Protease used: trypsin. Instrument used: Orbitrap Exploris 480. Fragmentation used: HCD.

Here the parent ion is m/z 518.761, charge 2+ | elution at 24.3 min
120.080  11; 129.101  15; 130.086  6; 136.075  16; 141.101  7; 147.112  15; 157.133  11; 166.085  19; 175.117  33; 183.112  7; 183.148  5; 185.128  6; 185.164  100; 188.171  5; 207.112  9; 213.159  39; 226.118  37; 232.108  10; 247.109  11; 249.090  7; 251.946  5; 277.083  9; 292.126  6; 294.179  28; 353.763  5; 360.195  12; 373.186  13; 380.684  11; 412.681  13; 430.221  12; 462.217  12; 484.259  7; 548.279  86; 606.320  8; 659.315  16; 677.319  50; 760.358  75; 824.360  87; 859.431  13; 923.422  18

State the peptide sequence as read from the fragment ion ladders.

Charge 2+ and m/z 518.761 put the neutral mass of the precursor at 1035.507 Da.

We read the y series from the C-terminus, starting from water plus a proton (19.018):
y1 175.117: +156.099 = R
y? 548.279: +373.162 = a gap that this step does not resolve
y? 677.319: +129.040 = E
y? 824.360: +147.041 = M(+15.99)
y? 923.422: +99.062 = V
Last y ion to MH+: 113.09 = L/I

b series, read from the N-terminus, beginning at a proton (1.007):
b2 213.159: +212.152 = a gap (could be L/I + V, in either order)
b3 360.195: +147.036 = M(+15.99)

The steps fix LVM[+15.9949]E<373.162>R, where a mass stands for residues that they leave open. I and L are not distinguished.

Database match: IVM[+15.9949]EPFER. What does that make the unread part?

The gap of 373.162 is PFE, calculated 373.164.
The peptide's calculated mass is 1035.506 Da.

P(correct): 98%
Peak annotations:
120.08,F immonium
175.12,y1
185.16,a2
213.16,b2
247.11,int(VM[+15.9949])
249.09,int(M[+15.9949]E-CO)
277.08,int(M[+15.9949]E)
360.20,b3
380.68,y6-CH4SO++
412.68,y6++
462.22,y7++
548.28,y4
659.32,y5-H2O
677.32,y5
760.36,y6-CH4SO
824.36,y6
859.43,y7-CH4SO
923.42,y7